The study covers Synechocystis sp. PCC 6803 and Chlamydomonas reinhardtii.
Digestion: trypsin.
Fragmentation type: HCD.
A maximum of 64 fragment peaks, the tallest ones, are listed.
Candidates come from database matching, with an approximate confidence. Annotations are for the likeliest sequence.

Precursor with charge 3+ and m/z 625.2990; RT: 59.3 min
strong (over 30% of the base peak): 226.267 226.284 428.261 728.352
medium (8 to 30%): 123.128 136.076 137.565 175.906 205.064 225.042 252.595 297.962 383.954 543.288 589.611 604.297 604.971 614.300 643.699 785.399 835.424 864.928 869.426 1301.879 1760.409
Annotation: b2 = 205.06; y4 = 428.26; y5 = 543.29; y10^2+ = 614.30; y12^2+ = 728.35; b7-18 = 785.40; y14^2+ = 835.42
Candidate sequences: {"M[Oxidation]GTLIDRFDEHDGPVR": 0.90}
PTMs: oxidation on M1
Chemical formula: C79H124N24O27S
Monoisotopic mass: 1872.8788 Da
Bond coverage: 5 of 15
Observed mass: 1872.875 Da
Order taken from the database: M1-G2, T3-L4, I5-D6, R7-H11, G13-R16